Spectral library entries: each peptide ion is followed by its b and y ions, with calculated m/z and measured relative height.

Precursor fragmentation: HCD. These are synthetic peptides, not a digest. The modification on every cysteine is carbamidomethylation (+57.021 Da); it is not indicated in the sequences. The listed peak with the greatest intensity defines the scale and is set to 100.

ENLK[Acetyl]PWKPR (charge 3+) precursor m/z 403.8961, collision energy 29
175.119 6 y1
244.093 2 b2
272.172 32 y2
293.677 6 y4(2+)
342.203 100 y5(2+)
400.267 25 y3
427.256 51 y6(2+)
483.798 5 y7(2+)
540.819 1 y8(2+)
586.346 37 y4
683.399 69 y5
853.504 3 y6
938.509 6 b7

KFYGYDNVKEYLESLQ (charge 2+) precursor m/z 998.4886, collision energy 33
147.076 100 y1
260.160 42 y2
276.171 23 b2
347.193 9 y3
439.234 23 b3
476.235 7 y4
496.255 7 b4
589.319 4 y5
622.801 13 b10(2+)
659.319 20 b5
704.333 14 b11(2+)
752.383 3 y6
760.875 10 b12(2+)
774.346 22 b6
825.396 11 b13(2+)
868.912 16 b14(2+)
888.389 11 b7
925.454 10 b15(2+)
987.457 51 b8
1009.520 11 y8
1115.552 14 b9
1222.631 3 y10
1244.595 11 b10
1407.658 5 b11
1520.742 3 b12

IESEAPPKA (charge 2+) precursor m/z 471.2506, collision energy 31
218.150 4 y2
243.134 27 b2
315.203 12 y3
330.166 3 b3
412.255 100 y4
483.293 23 y5
612.335 3 y6
699.367 48 y7
828.410 24 y8

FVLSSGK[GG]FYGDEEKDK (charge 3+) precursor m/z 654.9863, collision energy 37
147.113 48 y1
247.144 78 b2
262.140 35 y2
390.235 27 y3
519.277 20 y4
648.320 33 y5
658.320 13 b11(2+)
763.347 15 y6
802.365 31 y13(2+)
820.368 100 y7
983.432 84 y8
1130.500 93 y9

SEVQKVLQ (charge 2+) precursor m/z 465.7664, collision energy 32
147.076 53 y1
217.082 100 b2
260.160 22 y2
316.150 9 b3
357.729 7 y6(2+)
359.229 2 y3
444.209 8 b4
487.324 29 y4
572.304 5 b5
615.382 33 y5
671.372 19 b6
714.451 33 y6
784.456 7 b7

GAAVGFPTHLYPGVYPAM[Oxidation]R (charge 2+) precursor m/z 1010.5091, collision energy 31
129.066 5 b2
175.119 16 y1
200.103 36 b3
299.171 8 b4
356.193 19 b5
393.191 3 y3
490.244 25 y4
503.261 18 b6
535.260 3 y9(2+)
600.314 3 b7
653.308 17 y5
660.332 12 y11(2+)
701.362 3 b8
710.856 3 y12(2+)
759.382 43 y13(2+)
809.397 6 y7
832.916 9 y14(2+)
838.421 29 b9
861.427 16 y15(2+)
906.450 100 y8
910.961 9 y16(2+)
946.480 8 y17(2+)
951.505 48 b10
981.998 3 y18(2+)
1069.514 53 y9
1114.568 49 b11
1182.598 23 y10
1268.642 3 b13
1319.656 10 y11
1367.711 9 b14
1420.704 6 y12
1517.757 48 y13
1530.774 14 b15
1664.825 3 y14
1721.847 9 y15

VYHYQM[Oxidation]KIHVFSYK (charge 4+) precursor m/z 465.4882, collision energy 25
147.113 7 y1
263.139 7 b2
310.176 2 y2
322.176 9 y5(2+)
397.208 11 y3
400.198 16 b3
406.203 5 b9(3+)
487.252 9 y11(3+)
532.938 84 y12(3+)
544.277 25 y4
584.813 2 y9(2+)
587.292 100 y13(3+)
608.800 20 b9(2+)
643.345 5 y5
648.842 5 y10(2+)
658.334 5 b10(2+)
730.374 15 y11(2+)
775.385 4 b12(2+)

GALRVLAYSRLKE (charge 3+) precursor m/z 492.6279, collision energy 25
129.066 5 b2
148.060 38 y1
249.163 3 b5(2+)
276.155 4 y2
305.705 10 b6(2+)
316.690 4 y5(2+)
341.224 10 b7(2+)
398.222 21 y6(2+)
422.756 2 b8(2+)
433.740 12 y7(2+)
490.282 3 y8(2+)
497.319 17 b5
544.322 11 b10(2+)
545.341 5 y4
600.864 12 b11(2+)
610.404 16 b6
617.867 6 y10(2+)
632.373 25 y5
664.912 100 b12(2+)
674.409 34 y11(2+)
681.441 32 b7
795.436 22 y6
844.504 2 b8
866.473 16 y7

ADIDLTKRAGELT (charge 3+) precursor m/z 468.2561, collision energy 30
120.066 100 y1
187.071 46 b2
233.150 9 y2
300.155 9 b3
415.182 27 b4
438.251 7 y8(2+)
492.777 31 b9(2+)
494.793 29 y9(2+)
552.306 75 y10(2+)
585.809 48 b11(2+)
608.848 92 y11(2+)
642.351 15 b12(2+)
646.352 12 y6
666.362 83 y12(2+)
774.447 12 y7
875.495 22 y8
984.547 32 b9
988.579 7 y9
1103.605 10 y10
1170.611 6 b11

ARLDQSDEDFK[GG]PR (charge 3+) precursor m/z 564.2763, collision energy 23
175.119 2 y1
228.146 5 b2
257.658 7 y3(2+)
272.172 100 y2
292.661 7 b5(2+)
331.193 31 y4(2+)
336.177 6 b6(2+)
341.230 3 b3
388.706 18 y5(2+)
393.691 18 b7(2+)
453.227 15 y6(2+)
456.257 11 b4
458.212 15 b8(2+)
510.741 9 y7(2+)
514.310 47 y3
515.725 23 b9(2+)
554.257 8 y8(2+)
584.315 30 b5
589.260 5 b10(2+)
618.286 3 y9(2+)
661.378 39 y4
671.347 18 b6
710.329 41 b11(2+)
732.342 2 y11(2+)
776.405 40 y5
786.374 35 b7
905.448 15 y6
915.417 12 b8
1020.474 6 y7
1030.444 23 b9
1107.506 2 y8
1177.512 8 b10

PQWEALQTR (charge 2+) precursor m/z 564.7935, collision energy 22
175.119 2 y1
226.119 68 b2
276.167 4 y2
404.225 7 y3
412.198 12 b3
452.238 2 y7(2+)
516.267 8 y8(2+)
517.309 9 y4
541.241 8 b4
588.346 17 y5
612.278 5 b5
717.389 22 y6
725.362 3 b6
853.420 1 b7
903.468 100 y7
1031.527 7 y8